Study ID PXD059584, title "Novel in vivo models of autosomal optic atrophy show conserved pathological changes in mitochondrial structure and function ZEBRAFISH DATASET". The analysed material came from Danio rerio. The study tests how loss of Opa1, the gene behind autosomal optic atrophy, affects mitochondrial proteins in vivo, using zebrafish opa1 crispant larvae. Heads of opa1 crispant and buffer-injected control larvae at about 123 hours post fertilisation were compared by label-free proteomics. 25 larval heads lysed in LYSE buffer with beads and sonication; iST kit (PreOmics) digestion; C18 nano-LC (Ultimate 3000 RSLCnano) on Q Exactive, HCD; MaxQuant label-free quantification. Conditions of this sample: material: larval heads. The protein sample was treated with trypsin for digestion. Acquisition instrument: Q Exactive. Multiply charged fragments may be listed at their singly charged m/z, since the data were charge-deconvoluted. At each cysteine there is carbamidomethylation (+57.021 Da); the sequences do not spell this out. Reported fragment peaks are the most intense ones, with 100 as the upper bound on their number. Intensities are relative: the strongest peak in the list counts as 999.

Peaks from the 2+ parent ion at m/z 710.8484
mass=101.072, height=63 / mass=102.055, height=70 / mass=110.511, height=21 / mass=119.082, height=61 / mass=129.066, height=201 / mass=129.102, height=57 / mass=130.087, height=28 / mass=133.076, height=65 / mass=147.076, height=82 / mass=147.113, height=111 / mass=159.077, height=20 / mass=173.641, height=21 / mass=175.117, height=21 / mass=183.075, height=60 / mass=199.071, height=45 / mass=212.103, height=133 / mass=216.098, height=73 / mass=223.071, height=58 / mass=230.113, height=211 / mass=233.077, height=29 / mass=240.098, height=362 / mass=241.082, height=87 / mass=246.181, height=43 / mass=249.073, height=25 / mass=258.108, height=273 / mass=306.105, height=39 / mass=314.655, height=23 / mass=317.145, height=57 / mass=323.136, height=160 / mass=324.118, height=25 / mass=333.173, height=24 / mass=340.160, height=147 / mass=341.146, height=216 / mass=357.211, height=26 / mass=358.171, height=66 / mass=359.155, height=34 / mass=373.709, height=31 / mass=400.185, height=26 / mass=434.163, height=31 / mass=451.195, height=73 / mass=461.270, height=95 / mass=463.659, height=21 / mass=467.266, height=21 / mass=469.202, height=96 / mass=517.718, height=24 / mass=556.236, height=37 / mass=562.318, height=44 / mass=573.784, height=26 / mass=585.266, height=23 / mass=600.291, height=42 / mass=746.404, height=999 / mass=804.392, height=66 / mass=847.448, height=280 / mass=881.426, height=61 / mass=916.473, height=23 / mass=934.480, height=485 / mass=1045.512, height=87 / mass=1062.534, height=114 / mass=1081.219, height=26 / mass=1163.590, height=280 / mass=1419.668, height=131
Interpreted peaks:
m/z 147.113: y1 +K
m/z 246.181: y2 +V
m/z 461.270: y4 +SQ
m/z 562.318: y5 +T
m/z 746.404: y7 +PS
m/z 373.709: y7++
m/z 847.448: y8 +T
m/z 934.480: y9 +S
m/z 1062.534: y10 +Q
m/z 1163.590: y11 +T
m/z 258.108: b2 +EQ
m/z 359.155: b3 +T
m/z 129.102: y1-H2O
m/z 130.087: y1-NH3
m/z 357.211: y3-NH3
m/z 916.473: y9-H2O
m/z 1045.512: y10-NH3
m/z 573.784: y11-NH3++
m/z 240.098: b2-H2O
m/z 241.082: b2-NH3
m/z 341.146: b3-H2O
m/z 469.202: b4-H2O
m/z 556.236: b5-H2O
m/z 102.055: a1
m/z 230.113: a2
m/z 216.098: int(QS)
m/z 317.145: int(TQS)
m/z 340.160: int(QTQ-H2O)
m/z 358.171: int(QTQ)
m/z 101.072: imm. Q
Leading candidate: EQTQSTPSTSQVK, near certain, 99%
Chemical formula: C57H97N17O25 | Theoretical neutral mass: 1419.6842 Da | Precursor error: -1.3 ppm | Share of listed intensity explained: 73% | Protein: Uncharacterized protein tnxba isoform X1 (tnxba, A0AC58HJB9) | Species: Danio rerio | Precursor neutral mass: 1419.682 Da | Stretches of unproven order: E1-Q2, P7-S8, S10-Q11